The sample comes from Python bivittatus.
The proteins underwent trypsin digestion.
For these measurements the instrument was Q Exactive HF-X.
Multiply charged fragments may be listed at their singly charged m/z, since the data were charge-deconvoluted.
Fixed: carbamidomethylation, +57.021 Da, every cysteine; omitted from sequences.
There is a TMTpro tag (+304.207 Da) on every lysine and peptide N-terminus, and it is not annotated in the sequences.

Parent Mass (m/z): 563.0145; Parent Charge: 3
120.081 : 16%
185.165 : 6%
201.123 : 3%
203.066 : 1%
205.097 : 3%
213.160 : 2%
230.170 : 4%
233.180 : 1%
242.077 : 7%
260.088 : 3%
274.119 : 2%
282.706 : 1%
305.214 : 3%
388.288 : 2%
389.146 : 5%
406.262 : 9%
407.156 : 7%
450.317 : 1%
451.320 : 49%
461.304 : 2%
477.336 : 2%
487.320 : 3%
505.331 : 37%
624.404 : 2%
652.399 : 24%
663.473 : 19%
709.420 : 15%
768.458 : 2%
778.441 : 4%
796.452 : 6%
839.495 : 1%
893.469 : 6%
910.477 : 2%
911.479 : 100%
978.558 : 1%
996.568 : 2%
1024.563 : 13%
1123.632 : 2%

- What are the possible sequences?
  TVFGSDIVLK (confidence 99%)

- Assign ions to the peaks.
  120.08 [Imm-F], 185.17 [int. IV-28], 203.07 [int. SD], 205.10 [int. FG], 213.16 [int. IV], 242.08 [int. GSD-18], 260.09 [int. GSD], 282.71 [y2^2], 305.21 [whole tag], 406.26 [b1], 407.16 [int. FGSD], 451.32 [y1], 477.34 [a2], 487.32 [b2-18], 505.33 [b2], 624.40 [a3], 652.40 [b3], 663.47 [y3], 709.42 [b4], 768.46 [a5], 778.44 [b5-18], 796.45 [b5], 893.47 [b6-18], 911.48 [b6], 996.57 [a7], 1024.56 [b7], 1123.63 [b8]

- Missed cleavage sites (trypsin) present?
  No site was missed.

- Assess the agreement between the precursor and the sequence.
  Theoretical m/z 563.0144; mass error +0.2 ppm.

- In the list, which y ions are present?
  y1, y2 and y3.

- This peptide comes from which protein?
  NAD(P) transhydrogenase, mitochondrial (LOC103052898, A0A9F2NHG5), residues 114 to 123.